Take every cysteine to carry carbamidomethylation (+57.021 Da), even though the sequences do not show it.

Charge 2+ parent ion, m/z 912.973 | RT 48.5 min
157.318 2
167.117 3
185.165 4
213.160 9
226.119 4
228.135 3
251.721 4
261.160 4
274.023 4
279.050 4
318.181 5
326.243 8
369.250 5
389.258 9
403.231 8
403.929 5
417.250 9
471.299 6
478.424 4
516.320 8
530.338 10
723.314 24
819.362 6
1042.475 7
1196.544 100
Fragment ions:
723.314 y6
1042.475 y9
1196.544 y11
213.160 b2
326.243 b3
530.338 b5
185.165 a2
226.119 int(PGA)
261.160 int(LF)
318.181 int(LFG)
417.250 int(LFGV)
Interpretation: VILFGVPGAFTPTCSMK
Chance of being right: 0.90
Monoisotopic mass: 1823.9314 Da; Bond coverage: 6 of 16; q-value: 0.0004; Observed mass: 1823.931 Da; Order taken from the database: V1-I2, F4-G5, P7-G8, A9-T11, P12-K17

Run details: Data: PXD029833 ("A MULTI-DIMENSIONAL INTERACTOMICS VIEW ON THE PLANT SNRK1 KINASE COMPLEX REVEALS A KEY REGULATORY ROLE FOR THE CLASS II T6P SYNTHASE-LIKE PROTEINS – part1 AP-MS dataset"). Source organism: Arabidopsis thaliana. Digested with trypsin.